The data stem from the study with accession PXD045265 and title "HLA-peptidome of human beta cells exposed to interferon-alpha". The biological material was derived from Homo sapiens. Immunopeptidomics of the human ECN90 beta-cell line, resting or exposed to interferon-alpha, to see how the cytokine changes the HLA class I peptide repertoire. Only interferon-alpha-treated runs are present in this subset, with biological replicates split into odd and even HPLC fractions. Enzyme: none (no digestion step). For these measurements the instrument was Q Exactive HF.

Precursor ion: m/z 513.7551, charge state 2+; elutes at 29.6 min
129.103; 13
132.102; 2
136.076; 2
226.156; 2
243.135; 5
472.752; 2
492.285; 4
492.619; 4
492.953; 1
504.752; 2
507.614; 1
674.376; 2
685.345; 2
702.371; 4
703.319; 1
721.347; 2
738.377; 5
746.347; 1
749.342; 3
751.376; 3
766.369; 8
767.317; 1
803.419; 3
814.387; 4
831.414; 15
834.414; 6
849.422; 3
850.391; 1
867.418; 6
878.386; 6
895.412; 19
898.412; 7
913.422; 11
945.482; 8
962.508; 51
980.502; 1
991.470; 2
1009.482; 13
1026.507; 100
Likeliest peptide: KM[Oxidation]RNGYEL (confidence 0.95)
Chemical formula: C43H71N13O14S | Precursor error: -0.7 ppm | Cleavages seen: 4 of 7 | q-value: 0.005 | Organism: Homo sapiens | Order not fixed by the main ion series: R3-Y6
Peak identities:
  132.102 y(1)
  136.076 immonium Y
  243.135 y(2)-H2O
  504.752 prec-H2O^2
  702.371 b(6)-CH4SO
  738.377 a(6)
  749.342 b(6)-NH3
  751.376 y(6)
  766.369 b(6)
  831.414 b(7)-CH4SO
  834.414 y(7)-CH4SO
  867.418 a(7)
  878.386 b(7)-NH3
  895.412 b(7)
  898.412 y(7)
  1026.507 prec